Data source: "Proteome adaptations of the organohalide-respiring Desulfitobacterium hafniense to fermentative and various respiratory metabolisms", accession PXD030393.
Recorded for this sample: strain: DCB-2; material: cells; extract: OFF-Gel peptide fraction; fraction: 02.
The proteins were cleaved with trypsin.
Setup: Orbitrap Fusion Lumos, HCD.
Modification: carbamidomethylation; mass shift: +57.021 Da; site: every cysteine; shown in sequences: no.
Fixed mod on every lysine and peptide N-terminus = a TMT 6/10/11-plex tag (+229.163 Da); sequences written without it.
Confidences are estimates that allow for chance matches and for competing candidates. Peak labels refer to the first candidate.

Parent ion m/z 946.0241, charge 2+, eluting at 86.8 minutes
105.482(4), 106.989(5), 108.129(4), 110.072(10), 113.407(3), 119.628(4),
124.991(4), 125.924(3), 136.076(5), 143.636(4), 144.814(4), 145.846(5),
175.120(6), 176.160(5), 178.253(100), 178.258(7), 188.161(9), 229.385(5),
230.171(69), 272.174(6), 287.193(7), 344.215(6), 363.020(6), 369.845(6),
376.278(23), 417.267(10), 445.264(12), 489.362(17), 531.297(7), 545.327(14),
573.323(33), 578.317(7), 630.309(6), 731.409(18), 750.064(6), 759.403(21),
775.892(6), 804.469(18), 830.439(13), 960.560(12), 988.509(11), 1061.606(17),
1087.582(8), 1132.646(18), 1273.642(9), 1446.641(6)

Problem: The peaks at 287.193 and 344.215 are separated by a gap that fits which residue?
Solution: The interval measures 57.022 and matches glycine (G), residue mass 57.021.

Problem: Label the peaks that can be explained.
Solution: 230.17 = tag ion, 573.32 = b4, 376.28 = y1, 759.40 = b5, 731.41 = a5, 804.47 = y5, 1132.65 = y9, 489.36 = y2, 1061.61 = y8, 545.33 = a4, 830.44 = b6, 960.56 = y7, 445.26 = b3, 988.51 = b8, 417.27 = a3, 1273.64 = b11, 1087.58 = b9, 287.19 = b1, 344.22 = b2

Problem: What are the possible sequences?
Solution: GGTQWATGVGEELK [99%]

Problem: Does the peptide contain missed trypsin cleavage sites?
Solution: None.